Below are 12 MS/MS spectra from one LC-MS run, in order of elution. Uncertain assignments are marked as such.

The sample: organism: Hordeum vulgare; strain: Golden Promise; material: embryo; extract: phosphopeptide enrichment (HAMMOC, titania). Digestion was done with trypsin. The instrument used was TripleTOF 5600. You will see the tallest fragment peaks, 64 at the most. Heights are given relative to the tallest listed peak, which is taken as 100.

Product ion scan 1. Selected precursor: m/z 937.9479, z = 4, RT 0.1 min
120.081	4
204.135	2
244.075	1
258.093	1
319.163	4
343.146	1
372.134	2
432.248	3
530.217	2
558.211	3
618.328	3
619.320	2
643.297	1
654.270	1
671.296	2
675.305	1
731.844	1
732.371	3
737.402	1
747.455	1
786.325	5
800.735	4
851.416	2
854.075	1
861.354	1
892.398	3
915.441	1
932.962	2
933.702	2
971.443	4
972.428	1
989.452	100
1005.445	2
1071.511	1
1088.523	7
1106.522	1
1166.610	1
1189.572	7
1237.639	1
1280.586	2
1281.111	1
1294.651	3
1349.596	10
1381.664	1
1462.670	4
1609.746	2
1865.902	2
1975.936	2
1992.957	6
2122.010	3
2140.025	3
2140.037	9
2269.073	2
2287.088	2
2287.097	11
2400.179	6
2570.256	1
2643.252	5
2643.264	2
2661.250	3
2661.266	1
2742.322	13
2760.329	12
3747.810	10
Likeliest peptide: HTKPGILSM(ox)ANAGPNTNGSQFFIC(cam)TVPC(cam)NWLDGK (prob. 99%)
Calculated monoisotopic mass: 3747.7596 Da
Matched intensity: 85%
Precursor neutral mass: 3747.762 Da
Identified fragments: y_2 = 204.14 | y_3 = 319.16 | y_4 = 432.25 | y_5 = 618.33 | y_6 = 732.37 | y_7 = 892.40 | y_8 = 989.45 | y_9 = 1088.52 | y_10 = 1189.57 | y_11 = 1349.60 | y_11++ = 675.31 | y_12 = 1462.67 | y_12++ = 731.84 | y_13 = 1609.75 | b_7 = 747.46 | b_11 = 1166.61 | b_12 = 1237.64 | b_12++ = 619.32 | b_13 = 1294.65 | b_19++ = 932.96 | b_20 = 1992.96 | b_21 = 2140.03 | b_22 = 2287.10 | b_23 = 2400.18 | b_23+++ = 800.74 | b_24+++ = 854.08 | b_25 = 2661.25 | b_26 = 2760.33 | b_30+++ = 1106.52 | y_8-H2O = 971.44 | y_8-NH3 = 972.43 | y_9-NH3 = 1071.51 | b_20-NH3 = 1975.94 | b_21-H2O = 2122.01 | b_22-H2O = 2269.07 | b_25-H2O = 2643.25 | b_26-H2O = 2742.32 | p-NH3++++ = 933.70 | int. PC(cam) = 258.09 | int. PC(cam)N = 372.13 | int. PC(cam)NW = 558.21 | int. PC(cam)NWL = 671.30 | int. PC(cam)NWLD = 786.33 | Imm-F = 120.08

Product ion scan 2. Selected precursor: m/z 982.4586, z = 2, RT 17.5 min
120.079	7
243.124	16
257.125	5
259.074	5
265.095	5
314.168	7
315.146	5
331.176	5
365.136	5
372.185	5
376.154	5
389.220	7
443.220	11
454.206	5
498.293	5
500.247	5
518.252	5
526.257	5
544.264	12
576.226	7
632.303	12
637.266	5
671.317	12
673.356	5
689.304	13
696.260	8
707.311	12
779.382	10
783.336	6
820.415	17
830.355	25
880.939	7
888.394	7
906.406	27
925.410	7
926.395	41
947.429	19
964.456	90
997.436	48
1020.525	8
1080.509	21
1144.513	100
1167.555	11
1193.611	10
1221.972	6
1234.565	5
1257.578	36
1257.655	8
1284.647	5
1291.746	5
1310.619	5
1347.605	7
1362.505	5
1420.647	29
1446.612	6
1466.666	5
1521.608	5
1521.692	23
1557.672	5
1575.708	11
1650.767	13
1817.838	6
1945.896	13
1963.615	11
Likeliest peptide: EALETYIFAM(ox)FNENQK (prob. 99%)
Calculated monoisotopic mass: 1962.9033 Da
Matched intensity: 55%
Precursor neutral mass: 1962.903 Da
Identified fragments: y_3 = 389.22 | y_4 = 518.25 | y_5 = 632.30 | y_6 = 779.38 | y_7 = 926.40 | y_8 = 997.44 | y_9 = 1144.51 | y_10 = 1257.58 | y_11 = 1420.65 | y_12 = 1521.69 | y_13 = 1650.77 | b_3 = 314.17 | b_4 = 443.22 | b_5 = 544.26 | b_6 = 707.31 | b_7 = 820.42 | b_13 = 1575.71 | b_15 = 1817.84 | y_3-NH3 = 372.19 | y_4-H2O = 500.25 | y_9-CH4SO = 1080.51 | b_5-H2O = 526.26 | b_6-H2O = 689.30 | b_10-H2O = 1167.56 | b_13-H2O = 1557.67 | Imm-F = 120.08

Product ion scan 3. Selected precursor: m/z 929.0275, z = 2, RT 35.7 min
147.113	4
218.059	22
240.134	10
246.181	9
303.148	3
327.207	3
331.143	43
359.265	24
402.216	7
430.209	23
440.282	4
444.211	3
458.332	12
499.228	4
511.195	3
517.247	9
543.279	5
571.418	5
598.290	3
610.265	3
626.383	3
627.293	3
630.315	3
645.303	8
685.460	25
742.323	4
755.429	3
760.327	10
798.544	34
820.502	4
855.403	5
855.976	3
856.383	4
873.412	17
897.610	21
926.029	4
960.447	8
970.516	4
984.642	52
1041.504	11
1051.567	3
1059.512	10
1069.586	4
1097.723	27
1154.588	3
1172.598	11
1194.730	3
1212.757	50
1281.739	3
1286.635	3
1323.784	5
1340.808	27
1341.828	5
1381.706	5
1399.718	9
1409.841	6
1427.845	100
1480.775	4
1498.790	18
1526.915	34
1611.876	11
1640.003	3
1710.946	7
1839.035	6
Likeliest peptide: GC(cam)IVSQDLSVINLVIVK (prob. 99%)
Calculated monoisotopic mass: 1856.0441 Da
Matched intensity: 91%
Precursor neutral mass: 1856.040 Da
Identified fragments: y_1 = 147.11 | y_2 = 246.18 | y_3 = 359.27 | y_4 = 458.33 | y_5 = 571.42 | y_6 = 685.46 | y_7 = 798.54 | y_8 = 897.61 | y_9 = 984.64 | y_10 = 1097.72 | y_11 = 1212.76 | y_12 = 1340.81 | y_13 = 1427.85 | y_14 = 1526.92 | y_15 = 1640.00 | y_15++ = 820.50 | b_2 = 218.06 | b_3 = 331.14 | b_4 = 430.21 | b_5 = 517.25 | b_6 = 645.30 | b_7 = 760.33 | b_8 = 873.41 | b_9 = 960.45 | b_10 = 1059.51 | b_11 = 1172.60 | b_12 = 1286.64 | b_13 = 1399.72 | b_14 = 1498.79 | b_15 = 1611.88 | b_16 = 1710.95 | y_12-NH3 = 1323.78 | y_13-H2O = 1409.84 | b_5-H2O = 499.23 | b_6-H2O = 627.29 | b_7-H2O = 742.32 | b_8-H2O = 855.40 | b_8-NH3 = 856.38 | b_10-H2O = 1041.50 | b_11-H2O = 1154.59 | b_13-H2O = 1381.71 | b_14-H2O = 1480.78 | a_3 = 303.15 | a_4 = 402.22 | int. SQDL = 444.21

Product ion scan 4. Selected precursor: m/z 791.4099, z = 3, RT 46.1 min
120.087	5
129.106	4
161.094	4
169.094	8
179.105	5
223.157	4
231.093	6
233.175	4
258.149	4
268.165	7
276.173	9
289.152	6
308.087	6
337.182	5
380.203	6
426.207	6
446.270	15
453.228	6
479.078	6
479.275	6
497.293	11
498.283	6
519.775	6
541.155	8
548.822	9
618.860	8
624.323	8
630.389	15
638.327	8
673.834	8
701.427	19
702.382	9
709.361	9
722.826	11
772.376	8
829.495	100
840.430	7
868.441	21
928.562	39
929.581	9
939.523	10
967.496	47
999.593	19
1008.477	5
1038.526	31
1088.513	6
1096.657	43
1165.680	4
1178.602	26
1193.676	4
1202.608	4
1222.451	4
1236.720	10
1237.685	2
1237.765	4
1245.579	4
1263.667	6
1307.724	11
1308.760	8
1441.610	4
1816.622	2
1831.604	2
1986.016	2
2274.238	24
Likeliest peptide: RKPDENGAVAAS(ph)PAVGAAALGLTR (prob. 90%)
Calculated monoisotopic mass: 2371.2009 Da
Matched intensity: 68%
Precursor neutral mass: 2371.208 Da
Identified fragments: y_4 = 446.27 | y_6 = 630.39 | y_7 = 701.43 | y_9 = 829.50 | y_10 = 928.56 | y_11 = 999.59 | y_12 = 1096.66 | y_12++ = 548.82 | y_13 = 1263.67 | b_8 = 868.44 | b_9 = 967.50 | b_10 = 1038.53 | b_10++ = 519.78 | b_14++ = 722.83 | b_15++ = 772.38 | y_13-H3PO4 = 1165.68 | y_14-H3PO4 = 1236.72 | y_14-H3PO4++ = 618.86 | y_15-H3PO4 = 1307.72 | b_4-H2O = 479.28 | b_8-NH3++ = 426.21 | b_12-H3PO4 = 1178.60 | b_13-H3PO4++ = 638.33 | b_14-H3PO4++ = 673.83 | a_8 = 840.43 | int. PAV = 268.17

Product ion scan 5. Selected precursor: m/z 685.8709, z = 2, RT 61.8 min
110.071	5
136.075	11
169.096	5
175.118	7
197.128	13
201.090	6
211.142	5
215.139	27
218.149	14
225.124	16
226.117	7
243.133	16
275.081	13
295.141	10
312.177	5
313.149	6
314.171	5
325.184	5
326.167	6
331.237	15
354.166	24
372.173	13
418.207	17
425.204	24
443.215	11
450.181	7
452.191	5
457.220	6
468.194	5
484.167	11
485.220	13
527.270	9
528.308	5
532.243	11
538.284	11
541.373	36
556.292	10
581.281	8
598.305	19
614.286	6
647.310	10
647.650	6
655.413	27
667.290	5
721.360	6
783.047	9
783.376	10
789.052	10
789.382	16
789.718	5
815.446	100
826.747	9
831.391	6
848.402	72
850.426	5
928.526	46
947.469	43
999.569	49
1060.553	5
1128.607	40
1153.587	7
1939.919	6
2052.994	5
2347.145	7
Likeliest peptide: ELEALC(cam)NPIIAK (prob. 99%)
Calculated monoisotopic mass: 1369.7275 Da
Matched intensity: 56%
Precursor neutral mass: 1369.727 Da
Identified fragments: y_2 = 218.15 | y_3 = 331.24 | y_5 = 541.37 | y_6 = 655.41 | y_7 = 815.45 | y_8 = 928.53 | y_9 = 999.57 | y_10 = 1128.61 | b_2 = 243.13 | b_3 = 372.17 | b_4 = 443.22 | b_5 = 556.29 | b_10 = 1153.59 | b_2-H2O = 225.12 | b_3-H2O = 354.17 | b_4-H2O = 425.20 | b_5-H2O = 538.28 | a_2 = 215.14 | int. PI = 211.14 | int. C(cam)N = 275.08 | int. LEA = 314.17 | int. NPI = 325.18 | int. LC(cam)NP = 485.22

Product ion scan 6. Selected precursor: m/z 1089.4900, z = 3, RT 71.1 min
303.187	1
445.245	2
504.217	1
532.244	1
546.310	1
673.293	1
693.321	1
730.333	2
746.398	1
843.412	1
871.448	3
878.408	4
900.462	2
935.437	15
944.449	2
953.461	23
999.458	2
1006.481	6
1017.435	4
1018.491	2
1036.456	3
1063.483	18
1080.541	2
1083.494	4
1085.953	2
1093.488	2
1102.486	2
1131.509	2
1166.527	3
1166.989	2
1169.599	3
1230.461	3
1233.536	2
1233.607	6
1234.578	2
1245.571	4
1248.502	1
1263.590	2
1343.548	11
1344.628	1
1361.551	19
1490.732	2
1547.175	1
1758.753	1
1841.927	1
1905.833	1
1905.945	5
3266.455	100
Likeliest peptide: ASS(ph)PPHGDAGGFSIPGSSSSGLGLGAGGQM(ox)TAAQR (prob. 70%); else AS(ph)SPPHGDAGGFSIPGSSSSGLGLGAGGQM(ox)TAAQR (prob. 20%)
These differ only in where the modification sits.
Precursor neutral mass: 3265.448 Da
Identified fragments, assuming the first: y_4 = 445.25 | y_5 = 546.31 | y_6 = 693.32 | y_8 = 878.41 | y_9 = 935.44 | y_10 = 1006.48 | y_11 = 1063.48 | y_11++ = 532.24 | y_13 = 1233.61 | y_16 = 1490.73 | y_21 = 1905.95 | y_21++ = 953.46 | b_14 = 1361.55 | b_22++ = 1017.44 | b_24++ = 1102.49 | b_26++ = 1166.53 | y_13-CH4SO = 1169.60 | y_21-H2O++ = 944.45 | b_13-H2O = 1230.46 | b_14-H3PO4 = 1263.59 | b_14-H2O = 1343.55 | b_24-H2O++ = 1093.49 | p-H2O+++ = 1083.49 | p = 3266.46 | int. PPHGD = 504.22

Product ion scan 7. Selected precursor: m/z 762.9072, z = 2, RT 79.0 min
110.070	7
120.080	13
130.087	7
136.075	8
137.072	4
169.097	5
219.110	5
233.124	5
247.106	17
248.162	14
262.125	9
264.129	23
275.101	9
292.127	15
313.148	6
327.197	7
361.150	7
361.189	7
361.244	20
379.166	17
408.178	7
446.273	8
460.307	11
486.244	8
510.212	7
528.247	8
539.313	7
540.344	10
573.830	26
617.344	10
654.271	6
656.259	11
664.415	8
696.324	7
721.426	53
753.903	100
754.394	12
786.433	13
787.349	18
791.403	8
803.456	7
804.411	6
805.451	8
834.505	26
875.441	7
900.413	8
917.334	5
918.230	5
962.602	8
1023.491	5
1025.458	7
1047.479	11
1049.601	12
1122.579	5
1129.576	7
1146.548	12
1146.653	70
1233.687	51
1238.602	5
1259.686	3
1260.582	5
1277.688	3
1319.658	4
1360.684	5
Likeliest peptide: QYSPSQIGGFVLTK (prob. 99%)
Calculated monoisotopic mass: 1523.7984 Da
Matched intensity: 69%
Precursor neutral mass: 1523.800 Da
Identified fragments: y_2 = 248.16 | y_3 = 361.24 | y_4 = 460.31 | y_6 = 664.42 | y_7 = 721.43 | y_8 = 834.51 | y_10 = 1049.60 | y_11 = 1146.65 | y_11++ = 573.83 | y_12 = 1233.69 | y_12++ = 617.34 | b_2 = 292.13 | b_3 = 379.17 | y_1-NH3 = 130.09 | b_2-NH3 = 275.10 | b_3-H2O = 361.15 | b_7-NH3 = 787.35 | b_9-H2O = 900.41 | b_10-H2O = 1047.48 | b_11-H2O = 1146.55 | b_13-H2O = 1360.68 | a_2 = 264.13 | p-H2O++ = 753.90 | p-NH3++ = 754.39 | int. GGFV = 361.19 | Imm-F = 120.08 | Imm-Y = 136.08

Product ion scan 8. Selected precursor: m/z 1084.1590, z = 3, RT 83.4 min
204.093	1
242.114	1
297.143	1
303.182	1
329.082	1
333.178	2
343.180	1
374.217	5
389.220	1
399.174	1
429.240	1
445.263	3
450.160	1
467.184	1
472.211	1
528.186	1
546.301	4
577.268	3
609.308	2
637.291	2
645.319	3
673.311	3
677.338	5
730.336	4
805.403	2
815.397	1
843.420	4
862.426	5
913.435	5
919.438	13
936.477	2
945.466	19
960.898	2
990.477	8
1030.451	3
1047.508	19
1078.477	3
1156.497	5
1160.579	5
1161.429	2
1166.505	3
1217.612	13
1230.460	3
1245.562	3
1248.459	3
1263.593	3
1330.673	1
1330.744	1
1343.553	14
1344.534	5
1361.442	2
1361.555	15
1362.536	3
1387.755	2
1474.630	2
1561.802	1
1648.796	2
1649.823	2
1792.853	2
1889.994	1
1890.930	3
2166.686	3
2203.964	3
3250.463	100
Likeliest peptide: ASS(ph)PPHGDAGGFSIPGSSSSGLGLGAGGQMTAAQR (prob. 75%); else AS(ph)SPPHGDAGGFSIPGSSSSGLGLGAGGQMTAAQR (prob. 20%)
These differ only in where the modification sits.
Precursor neutral mass: 3249.455 Da
Identified fragments, assuming the first: y_2 = 303.18 | y_3 = 374.22 | y_5 = 546.30 | y_6 = 677.34 | y_7 = 805.40 | y_8 = 862.43 | y_9 = 919.44 | y_10 = 990.48 | y_11 = 1047.51 | y_12 = 1160.58 | y_13 = 1217.61 | y_13++ = 609.31 | y_14 = 1330.67 | y_17 = 1561.80 | y_18 = 1648.80 | y_20 = 1792.85 | y_21++ = 945.47 | b_12 = 1161.43 | b_13 = 1248.46 | b_14 = 1361.56 | b_21++ = 960.90 | b_24 = 2203.96 | b_26++ = 1166.51 | b_33++ = 1474.63 | b_13-H2O = 1230.46 | b_14-H3PO4 = 1263.59 | b_14-H2O = 1343.55 | p-NH3+++ = 1078.48 | p = 3250.46 | int. PGS = 242.11

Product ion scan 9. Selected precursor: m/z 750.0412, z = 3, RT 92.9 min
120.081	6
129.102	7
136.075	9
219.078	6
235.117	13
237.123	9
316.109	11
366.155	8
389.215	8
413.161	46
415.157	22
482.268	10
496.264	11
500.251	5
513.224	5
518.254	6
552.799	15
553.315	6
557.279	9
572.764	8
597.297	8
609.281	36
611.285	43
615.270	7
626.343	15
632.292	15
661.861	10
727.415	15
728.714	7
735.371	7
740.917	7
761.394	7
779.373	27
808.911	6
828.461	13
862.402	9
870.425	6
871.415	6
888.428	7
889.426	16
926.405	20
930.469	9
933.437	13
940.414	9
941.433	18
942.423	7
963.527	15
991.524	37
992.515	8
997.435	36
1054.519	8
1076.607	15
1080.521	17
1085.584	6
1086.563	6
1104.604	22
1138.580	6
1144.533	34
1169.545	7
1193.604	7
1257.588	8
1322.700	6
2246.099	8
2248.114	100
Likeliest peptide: KREALETYIFAM(ox)FNENQK (prob. 99%)
Calculated monoisotopic mass: 2247.0994 Da
Matched intensity: 54%
Precursor neutral mass: 2247.102 Da
Identified fragments: y_3 = 389.22 | y_4 = 518.25 | y_5 = 632.29 | y_6 = 779.37 | y_7 = 926.41 | y_8 = 997.44 | y_9++ = 572.76 | y_10 = 1257.59 | b_6 = 727.42 | b_7 = 828.46 | b_8 = 991.52 | b_8++ = 496.26 | b_9 = 1104.60 | b_9++ = 552.80 | b_10++ = 626.34 | b_11 = 1322.70 | b_11++ = 661.86 | b_12++ = 735.37 | b_13++ = 808.91 | b_15++ = 930.47 | y_1-H2O = 129.10 | y_4-H2O = 500.25 | y_5-NH3 = 615.27 | y_7-CH4SO = 862.40 | y_8-CH4SO = 933.44 | y_10-CH4SO = 1193.60 | a_8 = 963.53 | a_9 = 1076.61 | p = 2248.11 | Imm-F = 120.08 | Imm-Y = 136.08

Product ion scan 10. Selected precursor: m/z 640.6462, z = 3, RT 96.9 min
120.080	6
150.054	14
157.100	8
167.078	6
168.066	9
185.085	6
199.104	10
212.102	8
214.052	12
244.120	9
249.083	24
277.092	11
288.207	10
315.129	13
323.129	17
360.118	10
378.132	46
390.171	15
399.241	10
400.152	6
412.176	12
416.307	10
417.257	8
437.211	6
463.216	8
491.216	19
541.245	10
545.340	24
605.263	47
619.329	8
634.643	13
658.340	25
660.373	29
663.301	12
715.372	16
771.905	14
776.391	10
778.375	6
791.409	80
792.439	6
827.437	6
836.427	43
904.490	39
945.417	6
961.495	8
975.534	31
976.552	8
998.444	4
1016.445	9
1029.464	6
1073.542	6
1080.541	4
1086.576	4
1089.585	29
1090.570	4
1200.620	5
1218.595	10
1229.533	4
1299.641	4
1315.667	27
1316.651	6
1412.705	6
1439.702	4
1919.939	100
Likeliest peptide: TM(ox)EINPENAIMDELRK (prob. 99%)
Calculated monoisotopic mass: 1918.9128 Da
Matched intensity: 67%
Precursor neutral mass: 1918.917 Da
Identified fragments: y_4 = 545.34 | y_5 = 660.37 | y_6 = 791.41 | y_7 = 904.49 | y_8 = 975.53 | y_9 = 1089.59 | y_10 = 1218.60 | y_11 = 1315.67 | y_11++ = 658.34 | y_12++ = 715.37 | y_13++ = 771.91 | y_14++ = 836.43 | b_3 = 378.13 | b_4 = 491.22 | b_5 = 605.26 | b_9 = 1016.45 | y_10-H2O = 1200.62 | y_12-NH3 = 1412.71 | b_3-H2O = 360.12 | b_9-H2O = 998.44 | p-H2O+++ = 634.64 | p = 1919.94 | int. NP = 212.10 | int. ENA = 315.13 | int. M(ox)EI = 390.17

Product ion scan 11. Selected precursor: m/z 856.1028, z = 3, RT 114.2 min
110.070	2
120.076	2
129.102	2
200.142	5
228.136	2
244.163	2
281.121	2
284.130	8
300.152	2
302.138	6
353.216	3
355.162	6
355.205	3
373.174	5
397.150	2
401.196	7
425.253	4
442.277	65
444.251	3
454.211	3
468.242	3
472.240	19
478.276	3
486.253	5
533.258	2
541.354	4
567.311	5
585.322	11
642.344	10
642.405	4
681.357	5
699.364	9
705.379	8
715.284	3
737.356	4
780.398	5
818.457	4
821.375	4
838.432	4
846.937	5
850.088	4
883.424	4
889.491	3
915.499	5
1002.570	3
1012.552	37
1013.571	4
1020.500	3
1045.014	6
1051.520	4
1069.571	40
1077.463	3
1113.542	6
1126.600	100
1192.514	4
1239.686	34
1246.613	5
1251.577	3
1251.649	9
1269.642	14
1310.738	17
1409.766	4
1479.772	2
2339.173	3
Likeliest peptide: NIIHGSDGPETAKDEIALWFQPK (prob. 90%)
Calculated monoisotopic mass: 2565.2864 Da
Matched intensity: 11%
Precursor neutral mass: 2565.287 Da
Identified fragments: y_2 = 244.16 | y_5 = 705.38 | y_6 = 818.46 | y_7 = 889.49 | y_8 = 1002.57 | y_14++ = 838.43 | y_19++ = 1045.01 | y_20++ = 1113.54 | y_21 = 2339.17 | b_2 = 228.14 | b_4 = 478.28 | b_7 = 737.36 | y_1-H2O = 129.10 | a_2 = 200.14 | p-H2O+++ = 850.09 | Imm-H = 110.07
Probable co-eluting peptide: DSVVALGGPSWTVPLGR (2+, m/z 855.96): y_4 = 442.28 | b_5 = 472.24 | b_6 = 585.32 | b_7 = 642.34 | b_8 = 699.36 | y_8 = 915.50 | y_9 = 1012.55 | y_10 = 1069.57 | y_11 = 1126.60 | y_12 = 1239.69 | b_13 = 1269.64 | b_15 = 1479.77

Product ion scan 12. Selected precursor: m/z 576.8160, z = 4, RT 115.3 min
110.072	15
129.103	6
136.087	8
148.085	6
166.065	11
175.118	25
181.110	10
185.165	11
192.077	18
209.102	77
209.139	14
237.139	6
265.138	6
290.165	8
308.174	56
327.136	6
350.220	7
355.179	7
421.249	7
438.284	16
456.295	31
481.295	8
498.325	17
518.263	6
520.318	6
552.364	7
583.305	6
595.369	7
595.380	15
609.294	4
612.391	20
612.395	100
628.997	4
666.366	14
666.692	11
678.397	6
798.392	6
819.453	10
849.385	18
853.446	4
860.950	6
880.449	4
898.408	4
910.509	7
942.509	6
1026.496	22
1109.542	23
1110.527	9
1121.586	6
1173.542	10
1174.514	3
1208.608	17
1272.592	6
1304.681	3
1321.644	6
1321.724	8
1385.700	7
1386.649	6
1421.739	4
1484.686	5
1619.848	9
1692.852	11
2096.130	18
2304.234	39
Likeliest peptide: AHVIVM(ox)GATNRPNSIDPALRR (prob. 90%)
Calculated monoisotopic mass: 2303.2281 Da
Matched intensity: 53%
Precursor neutral mass: 2303.235 Da
Identified fragments: y_1 = 175.12 | y_5 = 612.40 | y_15++ = 819.45 | y_17++ = 942.51 | y_18+++ = 666.37 | y_19 = 2096.13 | b_2 = 209.10 | b_3 = 308.17 | b_4 = 421.25 | b_5 = 520.32 | b_16 = 1692.85 | y_5-NH3 = 595.37 | y_8-NH3 = 910.51 | y_10-NH3 = 1121.59 | y_15-H2O = 1619.85 | b_3-H2O = 290.17 | a_2 = 181.11 | p = 2304.23 | int. HVI = 350.22 | int. PALR = 438.28 | Imm-H = 110.07